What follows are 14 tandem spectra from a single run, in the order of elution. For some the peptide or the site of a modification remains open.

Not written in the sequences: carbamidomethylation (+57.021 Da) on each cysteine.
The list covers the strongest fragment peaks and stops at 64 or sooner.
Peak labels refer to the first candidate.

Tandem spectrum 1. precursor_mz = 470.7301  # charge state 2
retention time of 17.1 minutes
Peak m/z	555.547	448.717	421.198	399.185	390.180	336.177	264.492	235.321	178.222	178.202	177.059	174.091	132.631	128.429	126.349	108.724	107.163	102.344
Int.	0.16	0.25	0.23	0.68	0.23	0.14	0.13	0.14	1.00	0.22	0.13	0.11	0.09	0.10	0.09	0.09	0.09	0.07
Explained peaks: nothing assigned
Peptide candidates: no confident match

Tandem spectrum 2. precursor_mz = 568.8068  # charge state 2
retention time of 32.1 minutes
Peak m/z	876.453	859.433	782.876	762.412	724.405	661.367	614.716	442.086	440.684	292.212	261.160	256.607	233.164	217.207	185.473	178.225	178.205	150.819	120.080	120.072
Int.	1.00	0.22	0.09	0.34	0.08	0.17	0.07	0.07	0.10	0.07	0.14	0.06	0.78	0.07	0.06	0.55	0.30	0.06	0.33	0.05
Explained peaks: nothing assigned
Peptide candidates: no confident match

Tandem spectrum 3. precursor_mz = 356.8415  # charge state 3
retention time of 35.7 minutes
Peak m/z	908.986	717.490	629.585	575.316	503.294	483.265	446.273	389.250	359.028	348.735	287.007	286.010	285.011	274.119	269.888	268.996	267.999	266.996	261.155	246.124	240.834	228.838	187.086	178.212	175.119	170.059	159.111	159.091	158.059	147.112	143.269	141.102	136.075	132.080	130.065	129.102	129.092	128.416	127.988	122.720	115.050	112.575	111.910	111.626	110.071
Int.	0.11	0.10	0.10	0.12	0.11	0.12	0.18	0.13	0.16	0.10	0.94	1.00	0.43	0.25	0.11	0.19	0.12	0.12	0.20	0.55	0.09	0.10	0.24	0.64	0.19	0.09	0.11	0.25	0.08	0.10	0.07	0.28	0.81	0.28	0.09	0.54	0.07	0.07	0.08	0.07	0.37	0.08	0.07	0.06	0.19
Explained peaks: nothing assigned
Peptide candidates: none found

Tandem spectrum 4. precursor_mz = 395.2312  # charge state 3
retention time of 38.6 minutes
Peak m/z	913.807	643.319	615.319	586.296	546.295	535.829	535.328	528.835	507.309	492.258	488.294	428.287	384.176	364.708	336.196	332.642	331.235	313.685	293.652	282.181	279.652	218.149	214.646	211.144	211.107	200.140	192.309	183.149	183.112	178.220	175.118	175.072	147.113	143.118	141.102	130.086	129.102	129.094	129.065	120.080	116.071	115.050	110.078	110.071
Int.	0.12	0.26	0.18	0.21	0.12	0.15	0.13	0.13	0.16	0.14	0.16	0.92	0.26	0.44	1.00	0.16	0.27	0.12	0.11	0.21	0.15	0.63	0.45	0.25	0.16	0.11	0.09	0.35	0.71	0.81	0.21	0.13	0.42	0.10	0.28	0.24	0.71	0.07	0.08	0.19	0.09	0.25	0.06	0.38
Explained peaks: 147.11 [y1], 218.15 [y2], 331.24 [y3], 428.29 [y4], 214.65 [y4++], 643.32 [b4], 129.10 [y1-H2O], 130.09 [y1-NH3], 200.14 [y2-H2O], 615.32 [a4], 282.18 [internal PLA]
Peptide candidates:
1. DRK[GG]EIPLAK - fairly high, 90%
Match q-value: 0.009 | Protein match: DNA replication licensing factor MCM6 (MCM6, Q14566)

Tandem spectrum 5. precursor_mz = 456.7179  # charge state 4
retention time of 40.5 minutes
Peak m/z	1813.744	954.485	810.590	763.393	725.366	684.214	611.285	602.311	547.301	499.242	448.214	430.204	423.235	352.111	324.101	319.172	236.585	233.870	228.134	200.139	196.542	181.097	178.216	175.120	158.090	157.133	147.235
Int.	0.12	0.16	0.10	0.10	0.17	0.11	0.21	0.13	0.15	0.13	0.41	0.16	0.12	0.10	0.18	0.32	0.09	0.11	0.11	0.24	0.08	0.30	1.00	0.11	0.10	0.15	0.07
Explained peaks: 175.12 [y1], 319.17 [y3], 448.21 [y4], 324.10 [b2], 158.09 [y1-NH3], 430.20 [y4-H2O]
Peptide candidates:
1. YCPSGK[GG]HVAYVEGSR - fairly high, 90%
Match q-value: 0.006 | Protein match: Serine/threonine-protein kinase VRK3 (VRK3, Q8IV63)

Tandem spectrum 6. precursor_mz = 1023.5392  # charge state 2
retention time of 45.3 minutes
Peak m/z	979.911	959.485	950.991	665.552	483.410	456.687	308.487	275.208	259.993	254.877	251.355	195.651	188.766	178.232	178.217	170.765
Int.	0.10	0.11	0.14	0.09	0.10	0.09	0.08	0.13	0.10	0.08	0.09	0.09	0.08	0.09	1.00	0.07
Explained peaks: nothing assigned
Peptide candidates: no peptide assigned

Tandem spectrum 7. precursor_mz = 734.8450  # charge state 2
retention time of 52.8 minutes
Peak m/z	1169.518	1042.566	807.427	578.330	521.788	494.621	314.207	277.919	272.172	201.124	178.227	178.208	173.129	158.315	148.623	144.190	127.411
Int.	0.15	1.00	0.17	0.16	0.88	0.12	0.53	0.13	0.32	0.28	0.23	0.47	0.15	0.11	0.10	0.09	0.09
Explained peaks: 272.17 [y2], 1169.52 [y10]
Peptide candidates:
1. GK[GG]SADFTNFDPR - low, 50%

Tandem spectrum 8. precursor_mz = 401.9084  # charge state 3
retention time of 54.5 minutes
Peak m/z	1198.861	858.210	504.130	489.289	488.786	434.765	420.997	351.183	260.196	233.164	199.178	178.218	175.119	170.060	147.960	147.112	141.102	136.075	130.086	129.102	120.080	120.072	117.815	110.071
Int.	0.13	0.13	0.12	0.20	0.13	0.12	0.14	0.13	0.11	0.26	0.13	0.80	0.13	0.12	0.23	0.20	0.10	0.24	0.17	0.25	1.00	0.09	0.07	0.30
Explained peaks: nothing assigned
Peptide candidates: no confident match

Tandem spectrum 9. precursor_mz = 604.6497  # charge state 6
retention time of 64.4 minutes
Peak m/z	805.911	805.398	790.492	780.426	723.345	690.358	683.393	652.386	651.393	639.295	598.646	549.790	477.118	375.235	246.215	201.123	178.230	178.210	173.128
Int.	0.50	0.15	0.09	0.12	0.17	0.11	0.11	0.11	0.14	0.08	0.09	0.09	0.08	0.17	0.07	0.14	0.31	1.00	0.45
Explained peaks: nothing assigned
Peptide candidates: none found

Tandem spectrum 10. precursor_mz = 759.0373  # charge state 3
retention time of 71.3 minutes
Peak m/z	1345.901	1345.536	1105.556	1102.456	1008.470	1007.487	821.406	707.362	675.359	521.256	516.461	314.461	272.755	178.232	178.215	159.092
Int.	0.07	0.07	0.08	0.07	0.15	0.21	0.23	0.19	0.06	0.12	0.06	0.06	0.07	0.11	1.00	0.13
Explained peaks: 521.26 [y5], 707.36 [y7], 821.41 [y8], 1007.49 [y9], 159.09 [imm(W)]
Peptide candidates:
1. IGSGK[GG]FSLSGGYWNSVSDTAK - fairly high, 90%
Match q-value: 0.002 | Protein match: Ribosomal protein S6 kinase alpha-3 (RPS6KA3, P51812)

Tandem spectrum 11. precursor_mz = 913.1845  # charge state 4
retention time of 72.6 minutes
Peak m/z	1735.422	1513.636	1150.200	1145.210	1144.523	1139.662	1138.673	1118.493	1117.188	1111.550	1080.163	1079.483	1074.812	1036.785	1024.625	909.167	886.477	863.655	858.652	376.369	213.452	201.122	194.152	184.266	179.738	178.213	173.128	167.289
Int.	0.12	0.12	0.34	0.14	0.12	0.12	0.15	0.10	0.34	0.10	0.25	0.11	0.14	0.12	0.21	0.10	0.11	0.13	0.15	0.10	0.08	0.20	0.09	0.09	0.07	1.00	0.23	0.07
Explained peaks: nothing assigned
Peptide candidates: no peptide assigned

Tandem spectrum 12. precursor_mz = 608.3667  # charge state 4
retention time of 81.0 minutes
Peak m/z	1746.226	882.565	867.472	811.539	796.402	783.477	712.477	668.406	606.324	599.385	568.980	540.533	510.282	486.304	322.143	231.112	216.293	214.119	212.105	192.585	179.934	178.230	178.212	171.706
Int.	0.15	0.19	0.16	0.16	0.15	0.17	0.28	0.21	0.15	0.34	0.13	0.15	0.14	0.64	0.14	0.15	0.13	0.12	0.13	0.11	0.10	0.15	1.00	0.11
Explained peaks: nothing assigned
Peptide candidates: unknown

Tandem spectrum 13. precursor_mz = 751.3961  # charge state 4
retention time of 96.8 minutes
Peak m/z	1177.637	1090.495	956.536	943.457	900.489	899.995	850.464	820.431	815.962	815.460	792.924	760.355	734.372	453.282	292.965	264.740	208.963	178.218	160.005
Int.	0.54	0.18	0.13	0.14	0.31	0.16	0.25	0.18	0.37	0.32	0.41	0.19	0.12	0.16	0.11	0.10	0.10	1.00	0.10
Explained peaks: nothing assigned
Peptide candidates: not identified

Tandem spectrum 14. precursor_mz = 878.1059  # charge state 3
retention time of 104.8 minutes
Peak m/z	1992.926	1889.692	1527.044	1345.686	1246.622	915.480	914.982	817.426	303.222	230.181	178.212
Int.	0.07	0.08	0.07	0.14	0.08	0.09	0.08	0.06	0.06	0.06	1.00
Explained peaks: 1246.62 [y9], 1345.69 [y10], 914.98 [y15++], 915.48 [y15++ isotope]
Peptide candidates:
1. SSCDLQILDAAIVEK[GG]IEEEVEK - low, 50%
2. SSCDLQILDAAIVEKIEEEVEK[GG] - very low, 5%
Positional isomers that this scan does not fully resolve.

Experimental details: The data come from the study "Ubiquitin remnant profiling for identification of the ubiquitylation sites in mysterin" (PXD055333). The sample was sourced from Homo sapiens. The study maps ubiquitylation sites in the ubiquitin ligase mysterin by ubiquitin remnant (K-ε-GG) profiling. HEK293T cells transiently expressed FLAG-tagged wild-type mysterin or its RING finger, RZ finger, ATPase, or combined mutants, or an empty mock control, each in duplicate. Sample conditions: strain: HEK293T; material: cells; genotype: mysterin RING finger mutant (H4014N) overexpression; extract: K-ε-GG ubiquitin remnant peptide enrichment. Digestion was done with trypsin. How were the spectra acquired? On Orbitrap Fusion Lumos, using HCD.